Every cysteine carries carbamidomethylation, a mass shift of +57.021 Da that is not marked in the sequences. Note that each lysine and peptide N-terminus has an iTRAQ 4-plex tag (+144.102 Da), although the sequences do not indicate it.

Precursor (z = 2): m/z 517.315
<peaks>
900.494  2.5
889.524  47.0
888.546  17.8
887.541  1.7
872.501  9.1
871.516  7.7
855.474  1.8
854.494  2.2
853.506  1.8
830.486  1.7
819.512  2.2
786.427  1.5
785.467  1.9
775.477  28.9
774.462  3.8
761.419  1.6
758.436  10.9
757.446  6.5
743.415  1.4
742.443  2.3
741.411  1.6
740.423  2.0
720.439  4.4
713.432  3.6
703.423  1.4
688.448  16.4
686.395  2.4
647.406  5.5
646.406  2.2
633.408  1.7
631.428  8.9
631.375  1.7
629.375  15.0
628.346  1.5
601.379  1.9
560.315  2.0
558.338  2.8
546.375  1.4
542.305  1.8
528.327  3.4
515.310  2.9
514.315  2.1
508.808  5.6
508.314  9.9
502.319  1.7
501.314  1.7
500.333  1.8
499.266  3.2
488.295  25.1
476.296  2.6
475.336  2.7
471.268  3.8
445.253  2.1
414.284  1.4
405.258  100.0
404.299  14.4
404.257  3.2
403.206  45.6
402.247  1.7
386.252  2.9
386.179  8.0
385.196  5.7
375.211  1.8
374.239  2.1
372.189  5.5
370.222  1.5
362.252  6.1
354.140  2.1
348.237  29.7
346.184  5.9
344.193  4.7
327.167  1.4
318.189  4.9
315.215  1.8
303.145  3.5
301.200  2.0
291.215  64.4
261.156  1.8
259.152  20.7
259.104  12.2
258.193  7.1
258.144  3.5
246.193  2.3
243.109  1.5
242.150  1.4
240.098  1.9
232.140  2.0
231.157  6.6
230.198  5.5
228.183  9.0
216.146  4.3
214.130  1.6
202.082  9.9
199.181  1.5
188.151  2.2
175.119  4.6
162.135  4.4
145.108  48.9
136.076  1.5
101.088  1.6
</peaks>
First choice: NSGIIGGK
Confidence: 0.95
Mods: only the fixed ones | Share of listed intensity explained: 57% | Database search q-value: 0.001 | Order not shown by the fragments: none
Annotated peaks:
291.215 → y1
348.237 → y2
405.258 → y3
631.428 → y5
688.448 → y6
775.477 → y7
259.152 → b1
346.184 → b2
403.206 → b3
629.375 → b5
686.395 → b6
743.415 → b7
500.333 → y4-18
501.314 → y4-17
385.196 → b3-18
386.179 → b3-17
499.266 → b4-17
231.157 → a1
318.189 → a2
375.211 → a3
601.379 → a5
508.314 → prec-18(2+)
508.808 → prec-17(2+)
258.144 → internal SGI
145.108 → whole tag

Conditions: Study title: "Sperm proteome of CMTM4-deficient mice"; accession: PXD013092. Sampled organism(s): Mus musculus. Digestion of the proteins employed trypsin. Recorded on Q Exactive.